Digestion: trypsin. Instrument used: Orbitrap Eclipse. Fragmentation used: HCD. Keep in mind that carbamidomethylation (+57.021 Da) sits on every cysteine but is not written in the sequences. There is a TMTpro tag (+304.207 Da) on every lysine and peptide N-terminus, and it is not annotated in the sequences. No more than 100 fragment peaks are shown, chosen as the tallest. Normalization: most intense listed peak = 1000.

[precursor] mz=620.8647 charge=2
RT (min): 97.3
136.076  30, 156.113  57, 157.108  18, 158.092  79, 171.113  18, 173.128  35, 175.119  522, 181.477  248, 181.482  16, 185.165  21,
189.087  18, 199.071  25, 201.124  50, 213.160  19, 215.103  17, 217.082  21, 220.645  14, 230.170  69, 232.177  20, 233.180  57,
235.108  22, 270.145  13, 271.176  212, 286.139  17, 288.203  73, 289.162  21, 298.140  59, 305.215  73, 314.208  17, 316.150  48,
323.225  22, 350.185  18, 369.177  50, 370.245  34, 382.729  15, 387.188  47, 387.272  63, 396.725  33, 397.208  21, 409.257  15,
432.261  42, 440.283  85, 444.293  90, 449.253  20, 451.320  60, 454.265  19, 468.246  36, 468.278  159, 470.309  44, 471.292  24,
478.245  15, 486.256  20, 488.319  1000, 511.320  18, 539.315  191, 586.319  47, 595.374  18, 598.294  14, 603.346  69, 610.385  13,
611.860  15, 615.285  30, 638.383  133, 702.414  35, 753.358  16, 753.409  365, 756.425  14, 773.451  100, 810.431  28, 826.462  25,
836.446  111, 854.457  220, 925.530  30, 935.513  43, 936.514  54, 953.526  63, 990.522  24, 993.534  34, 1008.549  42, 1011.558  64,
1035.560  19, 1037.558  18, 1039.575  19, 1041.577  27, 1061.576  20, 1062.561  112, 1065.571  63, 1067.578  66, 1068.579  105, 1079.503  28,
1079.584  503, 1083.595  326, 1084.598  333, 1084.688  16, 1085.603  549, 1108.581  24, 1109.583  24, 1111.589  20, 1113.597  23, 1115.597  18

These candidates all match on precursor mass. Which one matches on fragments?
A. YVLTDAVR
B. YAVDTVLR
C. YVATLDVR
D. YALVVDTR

Select B (YAVDTVLR). Series b and y, matched ions: 3 for A, 13 for B, 5 for C and 5 for D.

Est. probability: 99%
Ions assigned: 136.08 = immonium Y | 157.11 = y1-18 | 158.09 = y1-17 | 171.11 = internal AV | 173.13 = internal TV-28 | 175.12 = y1 | 185.17 = internal VL-28 | 189.09 = internal DT-28 | 199.07 = internal DT-18 | 201.12 = internal TV | 213.16 = internal VL | 215.10 = internal VD | 217.08 = internal DT | 271.18 = y2-17 | 286.14 = internal AVD | 288.20 = y2 | 298.14 = internal VDT-18 | 305.22 = intact tag | 314.21 = internal TVL | 316.15 = internal VDT | 370.25 = y3-17 | 387.19 = internal AVDT | 387.27 = y3 | 440.28 = a1 | 468.28 = b1 | 470.31 = y4-18 | 471.29 = y4-17 | 488.32 = y4 | 511.32 = a2 | 539.32 = b2 | 586.32 = y5-17 | 603.35 = y5 | 610.39 = a3 | 611.86 = parent-18^2 | 638.38 = b3 | 702.41 = y6 | 753.41 = b4 | 756.43 = y7-17 | 773.45 = y7 | 826.46 = a5 | 836.45 = b5-18 | 854.46 = b5 | 925.53 = a6 | 935.51 = b6-18 | 953.53 = b6